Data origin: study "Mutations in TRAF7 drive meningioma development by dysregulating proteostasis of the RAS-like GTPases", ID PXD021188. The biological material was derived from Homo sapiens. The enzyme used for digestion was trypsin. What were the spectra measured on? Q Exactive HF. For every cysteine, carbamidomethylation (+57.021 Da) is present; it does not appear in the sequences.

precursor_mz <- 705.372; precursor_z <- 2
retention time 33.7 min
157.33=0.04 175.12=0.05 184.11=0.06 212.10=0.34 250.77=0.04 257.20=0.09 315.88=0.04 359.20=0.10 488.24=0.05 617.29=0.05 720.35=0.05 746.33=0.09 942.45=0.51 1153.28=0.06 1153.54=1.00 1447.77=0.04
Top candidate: KKPNPVEEEPSR
Match probability: 0.99
Mods: none
Chemical formula: C60H100N18O21
Bond coverage: 7 of 11
Source protein: Proliferation marker protein Ki-67 (MKI67, P46013)
Residues: 2652-2663
Organism: Homo sapiens
What each peak is: 175.12 -> y1 | 359.20 -> y3 | 488.24 -> y4 | 617.29 -> y5 | 746.33 -> y6 | 942.45 -> y8 | 1153.54 -> y10 | 257.20 -> b2 | 184.11 -> internal-PN-CO | 212.10 -> internal-PN